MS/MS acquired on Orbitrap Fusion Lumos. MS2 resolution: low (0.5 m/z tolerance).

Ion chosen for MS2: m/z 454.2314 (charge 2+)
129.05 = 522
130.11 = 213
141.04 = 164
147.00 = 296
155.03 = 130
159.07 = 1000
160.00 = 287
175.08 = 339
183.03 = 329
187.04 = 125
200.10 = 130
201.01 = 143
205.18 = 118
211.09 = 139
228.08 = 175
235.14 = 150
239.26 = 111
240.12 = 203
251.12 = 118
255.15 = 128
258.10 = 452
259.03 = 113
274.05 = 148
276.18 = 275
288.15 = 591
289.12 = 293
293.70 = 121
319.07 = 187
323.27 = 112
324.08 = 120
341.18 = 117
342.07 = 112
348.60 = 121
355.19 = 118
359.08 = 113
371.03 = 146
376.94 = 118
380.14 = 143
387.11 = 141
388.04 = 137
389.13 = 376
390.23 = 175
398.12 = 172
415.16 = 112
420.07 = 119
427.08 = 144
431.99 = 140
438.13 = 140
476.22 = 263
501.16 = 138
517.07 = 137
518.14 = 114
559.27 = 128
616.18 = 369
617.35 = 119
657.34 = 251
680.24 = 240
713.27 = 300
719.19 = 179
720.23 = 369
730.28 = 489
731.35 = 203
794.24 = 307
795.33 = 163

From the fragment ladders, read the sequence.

Precursor neutral mass is 906.448 Da (m/z 454.2314, charge state 2+).

From the C-terminus, the y series, with water plus one proton (19.018) as its origin:
y1 147.00: +127.98 = K/Q
y2 276.18: +129.18 = E
y3 389.13: +112.95 = L/I
y4 476.22: +87.09 = S
y6 680.24: +204.02 = maybe C + T, or F + G, or G + M(+15.99); order not shown
y7 794.24: +114.00 = N
From the final y ion to the whole peptide (MH+): 113.22 = L/I

That gives LN<gap 204.02>SLE(K/Q); these steps do not settle the rest. Any L could be I.

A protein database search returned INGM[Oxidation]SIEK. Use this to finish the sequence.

GM[Oxidation] accounts for the 204.02 gap (calc. 204.057).
The peptide's calculated mass is 906.448 Da.

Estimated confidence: 99%
Ions assigned: 129.05 = y1-H2O, 147.00 = y1, 200.10 = a2, 211.09 = b2-NH3, 228.08 = b2, 258.10 = y2-H2O, 276.18 = y2, 389.13 = y3, 476.22 = y4, 501.16 = b5-H2O, 680.24 = y6, 794.24 = y7, 795.33 = y7 M+1